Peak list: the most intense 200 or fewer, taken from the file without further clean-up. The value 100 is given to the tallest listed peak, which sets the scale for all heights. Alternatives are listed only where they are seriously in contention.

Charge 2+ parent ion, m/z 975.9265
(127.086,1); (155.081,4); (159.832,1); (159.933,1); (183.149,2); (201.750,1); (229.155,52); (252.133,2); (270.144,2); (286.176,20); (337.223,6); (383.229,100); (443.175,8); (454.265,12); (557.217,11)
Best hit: NPTDEYLEGMMSEAPGPI (0.90)
Modifications: none; Monoisotopic mass: 1949.8387 Da; Explained intensity: 95%; Protein match: Myosin regulatory light polypeptide 9 (MYL9, P24844); Protein positions: 64-81; Precursor neutral mass: 1949.838 Da
Assignments: 383.229 y4, 229.155 y2, 286.176 y3, 454.265 y5, 557.217 b5, 443.175 PTDE internal, 155.081 PG internal, 252.133 PGP internal, 127.086 PG-CO internal

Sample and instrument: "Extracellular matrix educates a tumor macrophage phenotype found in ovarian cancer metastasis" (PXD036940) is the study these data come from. This one is from Homo sapiens. The sample: clinical group: ovarian cancer metastasis; extract: ECM enrichment, urea solubilization, trypsin digest. Digestion was done with trypsin. Spectrometer: Q Exactive.